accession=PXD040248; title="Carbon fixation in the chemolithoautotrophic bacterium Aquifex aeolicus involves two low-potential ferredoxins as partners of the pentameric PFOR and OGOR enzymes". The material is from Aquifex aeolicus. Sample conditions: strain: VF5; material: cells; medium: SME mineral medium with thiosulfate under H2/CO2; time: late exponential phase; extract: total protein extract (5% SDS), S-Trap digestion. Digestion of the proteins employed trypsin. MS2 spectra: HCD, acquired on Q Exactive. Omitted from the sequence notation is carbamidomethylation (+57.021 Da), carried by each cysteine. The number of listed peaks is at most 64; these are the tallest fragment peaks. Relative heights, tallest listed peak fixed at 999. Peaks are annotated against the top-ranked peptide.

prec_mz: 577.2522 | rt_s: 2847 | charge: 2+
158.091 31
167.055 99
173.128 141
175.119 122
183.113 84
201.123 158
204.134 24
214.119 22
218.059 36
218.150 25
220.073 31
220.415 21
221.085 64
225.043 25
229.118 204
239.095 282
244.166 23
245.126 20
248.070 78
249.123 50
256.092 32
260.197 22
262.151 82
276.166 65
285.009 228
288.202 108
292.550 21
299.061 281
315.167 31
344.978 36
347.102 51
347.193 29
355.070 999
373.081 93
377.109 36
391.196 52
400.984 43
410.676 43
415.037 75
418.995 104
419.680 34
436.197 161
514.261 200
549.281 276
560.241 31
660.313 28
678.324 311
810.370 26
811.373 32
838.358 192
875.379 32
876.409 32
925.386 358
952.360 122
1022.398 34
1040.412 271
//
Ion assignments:
  158.09 y1-NH3
  175.12 y1
  201.12 a2
  229.12 b2
  276.17 y2
  377.11 internal SCE
  410.68 y6-H2O^2
  419.68 y6^2
  436.20 y3
  549.28 y4
  660.31 y5-H2O
  678.32 y5
  838.36 y6
  925.39 y7
  1022.40 y8-H2O
  1040.41 y8
Sequence: LDSCEICTR - very strong
PTMs: only the fixed ones; Theoretical neutral mass: 1152.4903 Da; Bonds covered: 8 of 8; Protein match: Uncharacterized protein aq_591 (aq_591, O66853); Protein positions: 120-128; Protein's organism: Aquifex aeolicus; Neutral mass: 1152.490 Da; Order not fixed by the main ion series: none